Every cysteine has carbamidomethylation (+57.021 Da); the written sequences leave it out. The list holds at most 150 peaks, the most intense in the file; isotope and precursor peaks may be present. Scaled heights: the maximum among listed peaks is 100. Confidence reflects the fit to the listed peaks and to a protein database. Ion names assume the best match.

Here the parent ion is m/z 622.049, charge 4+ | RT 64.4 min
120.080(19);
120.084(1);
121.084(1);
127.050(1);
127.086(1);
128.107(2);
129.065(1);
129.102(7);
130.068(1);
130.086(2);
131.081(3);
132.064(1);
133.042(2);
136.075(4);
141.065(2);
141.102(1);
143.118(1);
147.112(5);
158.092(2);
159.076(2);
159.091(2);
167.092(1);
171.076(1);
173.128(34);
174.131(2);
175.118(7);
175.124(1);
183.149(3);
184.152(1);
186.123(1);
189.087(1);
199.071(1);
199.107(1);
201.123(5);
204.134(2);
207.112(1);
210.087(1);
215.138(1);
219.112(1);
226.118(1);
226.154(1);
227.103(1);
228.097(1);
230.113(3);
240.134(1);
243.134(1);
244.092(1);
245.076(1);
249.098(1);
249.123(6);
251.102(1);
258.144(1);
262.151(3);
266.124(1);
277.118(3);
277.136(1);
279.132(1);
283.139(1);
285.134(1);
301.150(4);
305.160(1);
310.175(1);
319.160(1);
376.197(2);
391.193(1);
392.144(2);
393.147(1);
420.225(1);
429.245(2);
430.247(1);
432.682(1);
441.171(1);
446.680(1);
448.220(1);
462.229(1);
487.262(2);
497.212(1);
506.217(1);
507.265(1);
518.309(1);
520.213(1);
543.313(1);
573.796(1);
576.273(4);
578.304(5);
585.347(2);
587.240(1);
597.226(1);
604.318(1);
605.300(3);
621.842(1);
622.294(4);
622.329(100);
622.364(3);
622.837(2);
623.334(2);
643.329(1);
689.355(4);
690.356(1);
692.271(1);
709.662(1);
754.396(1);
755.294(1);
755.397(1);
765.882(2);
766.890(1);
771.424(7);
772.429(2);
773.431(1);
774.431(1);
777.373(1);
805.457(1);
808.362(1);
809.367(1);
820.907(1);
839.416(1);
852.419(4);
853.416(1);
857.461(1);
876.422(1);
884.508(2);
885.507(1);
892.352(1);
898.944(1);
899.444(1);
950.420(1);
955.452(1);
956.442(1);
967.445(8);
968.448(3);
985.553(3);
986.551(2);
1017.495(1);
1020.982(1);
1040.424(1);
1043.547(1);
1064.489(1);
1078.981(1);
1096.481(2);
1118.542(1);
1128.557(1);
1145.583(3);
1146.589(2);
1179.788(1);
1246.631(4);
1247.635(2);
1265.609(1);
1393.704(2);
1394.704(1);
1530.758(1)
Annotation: y1 +K at 147.112, y2 +G at 204.134, y4 +PQ at 429.245, y5 +R at 585.347, y6 +W at 771.424, y7 +I at 884.508, y8 +T at 985.553, y9 +C at 1145.583, y10 +T at 1246.631, y11 +F at 1393.704, y12 +H at 1530.758, y12 2+ at 765.882, y17 3+ at 709.662, b2 +SL at 201.123, b3 +G at 258.144, y1-H2O at 129.102, y1-NH3 at 130.086, y2-H2O at 186.123, y6-NH3 at 754.396, y9-NH3 at 1128.557, y13-H2O 2+ at 820.907, b3-H2O at 240.134, a2 at 173.128, internal GT-CO at 131.081, internal GT-H2O at 141.065, internal GT at 159.076, internal TS-H2O at 171.076, internal TS at 189.087, internal TI at 215.138, internal PQ at 226.118, internal ED at 245.076, internal FT at 249.123, internal HQ at 266.124, internal PQG at 283.139, internal HF at 285.134, immonium F at 120.080, immonium C(cam) at 133.042, immonium W at 159.091, immonium F 13C at 121.084, a2 13C at 174.131, y4 13C at 430.247, y6-NH3 13C at 755.397, y6 13C at 772.429, y6 13C2 at 773.431, y6 13C3 at 774.431, y7 13C at 885.507, y8 13C at 986.551, y9 13C at 1146.589, y10 13C at 1247.635, y11 13C at 1394.704
Hits:
1. SLGTSEDHQHFTCTIWRPQGK (99%)
PTMs: only the fixed ones
Chemical formula: C107H161N33O34S
Calculated mass: 2484.1604 Da
Cleavages seen: 14 of 20
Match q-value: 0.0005
Protein: Myeloid-derived growth factor (MYDGF, Q969H8)
Species: Homo sapiens
Precursor neutral mass: 2484.167 Da
Order not fixed by the main ion series: S1-L2, S5-Q9, P18-Q19

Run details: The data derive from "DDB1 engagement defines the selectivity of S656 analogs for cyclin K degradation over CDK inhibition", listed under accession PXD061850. The sample was sourced from Homo sapiens. The protease used was trypsin. Precursors were fragmented using HCD; instrument: Q Exactive HF.